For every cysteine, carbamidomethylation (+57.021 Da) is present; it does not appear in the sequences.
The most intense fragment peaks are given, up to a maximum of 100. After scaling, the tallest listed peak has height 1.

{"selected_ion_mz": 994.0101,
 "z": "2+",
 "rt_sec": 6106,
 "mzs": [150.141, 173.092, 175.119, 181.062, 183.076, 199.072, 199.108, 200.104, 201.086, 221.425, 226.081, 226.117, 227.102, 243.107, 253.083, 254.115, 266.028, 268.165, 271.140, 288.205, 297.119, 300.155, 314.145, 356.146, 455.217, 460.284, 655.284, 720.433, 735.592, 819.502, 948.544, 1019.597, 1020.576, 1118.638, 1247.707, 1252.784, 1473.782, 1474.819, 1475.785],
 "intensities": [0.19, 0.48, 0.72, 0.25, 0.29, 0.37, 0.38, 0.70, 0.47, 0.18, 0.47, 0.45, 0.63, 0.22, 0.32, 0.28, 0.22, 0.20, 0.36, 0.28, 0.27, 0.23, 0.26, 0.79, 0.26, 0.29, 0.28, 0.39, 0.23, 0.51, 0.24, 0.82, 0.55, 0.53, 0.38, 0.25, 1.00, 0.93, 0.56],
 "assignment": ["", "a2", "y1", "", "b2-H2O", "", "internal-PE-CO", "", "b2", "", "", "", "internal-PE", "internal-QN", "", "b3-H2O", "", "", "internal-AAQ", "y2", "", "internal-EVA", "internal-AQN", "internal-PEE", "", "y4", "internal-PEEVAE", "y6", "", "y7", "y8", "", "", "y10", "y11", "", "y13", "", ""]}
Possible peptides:
1. EAAQNPEEVAEVFLTALR: high
Elemental formula: C87H139N23O30 | Calculated monoisotopic mass: 1986.0058 Da | Mass error: -0.1 ppm | Bond coverage: 10 of 17 | From protein: 17-beta-hydroxysteroid dehydrogenase type 1 (HSD17B1, P14061) | Observed mass: 1986.006 Da | Order not shown by the fragments: E1-A2, A3-N5, P6-E7, V9-A10, F13-L14, T15-A16

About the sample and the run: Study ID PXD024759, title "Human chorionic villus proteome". organism=Homo sapiens. Recorded for this sample: material: chorionic villus. For digestion, trypsin was used. Spectra were acquired on Q Exactive.